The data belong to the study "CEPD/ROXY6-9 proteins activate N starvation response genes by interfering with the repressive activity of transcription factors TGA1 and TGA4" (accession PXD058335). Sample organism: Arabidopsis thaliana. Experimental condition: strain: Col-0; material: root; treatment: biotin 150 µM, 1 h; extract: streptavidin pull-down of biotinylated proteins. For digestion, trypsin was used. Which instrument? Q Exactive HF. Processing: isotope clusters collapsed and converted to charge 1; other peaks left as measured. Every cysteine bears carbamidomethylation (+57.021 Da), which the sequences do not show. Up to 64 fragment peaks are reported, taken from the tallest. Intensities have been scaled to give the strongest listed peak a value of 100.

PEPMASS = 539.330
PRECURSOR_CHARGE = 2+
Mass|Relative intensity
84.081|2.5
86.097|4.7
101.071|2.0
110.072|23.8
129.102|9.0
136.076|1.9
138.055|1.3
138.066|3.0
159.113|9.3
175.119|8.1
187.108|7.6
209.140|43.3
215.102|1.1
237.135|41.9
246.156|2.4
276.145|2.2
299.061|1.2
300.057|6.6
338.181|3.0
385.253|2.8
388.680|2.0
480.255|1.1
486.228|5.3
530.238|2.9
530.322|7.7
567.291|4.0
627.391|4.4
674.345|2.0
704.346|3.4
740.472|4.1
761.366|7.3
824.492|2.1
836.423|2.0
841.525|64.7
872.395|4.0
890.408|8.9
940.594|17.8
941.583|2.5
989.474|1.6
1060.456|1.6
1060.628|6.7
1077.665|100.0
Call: HVTINKPIR
Certainty: very strong
Explained intensity: 53% | Backbone bonds with an ion: 6 of 8 | From protein: Polyadenylation and cleavage factor homolog 4 (PCFS4, Q0WPF2) | Location: 326-334 | Neutral mass: 1076.645 Da
What each peak is: 84.08 immonium K-17 | 86.10 immonium L/I | 110.07 immonium H | 175.12 y1 | 209.14 a2 | 237.14 b2 | 338.18 b3 | 385.25 y3 | 530.32 precursor-18^2+ | 627.39 y5 | 740.47 y6 | 824.49 y7-17 | 841.53 y7 | 940.59 y8